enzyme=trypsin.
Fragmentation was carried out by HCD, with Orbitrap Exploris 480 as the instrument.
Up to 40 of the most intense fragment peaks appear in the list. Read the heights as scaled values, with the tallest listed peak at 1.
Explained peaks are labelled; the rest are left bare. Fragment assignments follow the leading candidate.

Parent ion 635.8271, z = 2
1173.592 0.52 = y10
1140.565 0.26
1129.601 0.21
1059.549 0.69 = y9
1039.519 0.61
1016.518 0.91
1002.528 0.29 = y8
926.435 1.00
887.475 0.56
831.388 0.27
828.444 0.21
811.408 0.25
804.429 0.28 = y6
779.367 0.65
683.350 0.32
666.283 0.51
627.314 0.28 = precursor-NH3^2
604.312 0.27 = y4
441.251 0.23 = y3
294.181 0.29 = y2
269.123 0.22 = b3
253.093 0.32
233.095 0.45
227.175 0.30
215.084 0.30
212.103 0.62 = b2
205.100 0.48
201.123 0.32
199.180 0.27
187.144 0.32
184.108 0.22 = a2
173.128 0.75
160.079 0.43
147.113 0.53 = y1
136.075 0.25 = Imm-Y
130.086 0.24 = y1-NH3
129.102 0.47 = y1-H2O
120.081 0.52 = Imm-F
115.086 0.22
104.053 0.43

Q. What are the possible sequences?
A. PNGPTSLYFFK 0.99

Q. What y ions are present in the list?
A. y1, y2, y3, y4, y6, y8, y9 and y10.